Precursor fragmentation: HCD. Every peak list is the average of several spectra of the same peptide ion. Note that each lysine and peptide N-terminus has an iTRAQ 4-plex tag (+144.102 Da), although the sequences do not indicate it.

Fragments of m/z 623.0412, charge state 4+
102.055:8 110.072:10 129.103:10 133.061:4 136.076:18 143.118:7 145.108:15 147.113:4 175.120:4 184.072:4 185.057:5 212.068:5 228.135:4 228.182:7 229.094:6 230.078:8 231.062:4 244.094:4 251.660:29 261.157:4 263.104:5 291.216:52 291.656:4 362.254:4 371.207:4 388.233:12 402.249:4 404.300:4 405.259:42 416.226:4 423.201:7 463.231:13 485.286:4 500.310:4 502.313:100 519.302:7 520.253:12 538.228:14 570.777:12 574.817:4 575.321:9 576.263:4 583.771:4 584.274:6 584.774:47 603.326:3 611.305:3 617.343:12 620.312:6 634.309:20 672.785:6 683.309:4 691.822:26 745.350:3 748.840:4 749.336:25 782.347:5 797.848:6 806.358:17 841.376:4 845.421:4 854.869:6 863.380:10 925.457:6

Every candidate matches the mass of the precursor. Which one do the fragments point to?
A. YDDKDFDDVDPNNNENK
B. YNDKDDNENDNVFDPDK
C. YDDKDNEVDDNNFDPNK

C (YDDKDNEVDDNNFDPNK). Compare the matched b and y ions: 6 for A, 2 for B and 16 for C.

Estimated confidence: confident
Peaks accounted for: 291.216 [y1], 405.259 [y2], 502.313 [y3], 251.660 [y3++], 617.343 [y4], 423.201 [b2], 538.228 [b3], 925.457 [b5], 463.231 [b5++], 520.253 [b6++], 584.774 [b7++], 634.309 [b8++], 691.822 [b9++], 749.336 [b10++], 806.358 [b11++], 863.380 [b12++], 388.233 [y2-NH3], 485.286 [y3-NH3], 576.263 [b7-NH3++], 683.309 [b9-NH3++], 797.848 [b11-NH3++], 854.869 [b12-NH3++], 229.094 [internal-NN], 230.078 [internal-DN], 231.062 [internal-DD], 244.094 [internal-NE], 263.104 [internal-FD], 102.055 [immonium E], 136.076 [immonium Y], 145.108 [tag ion]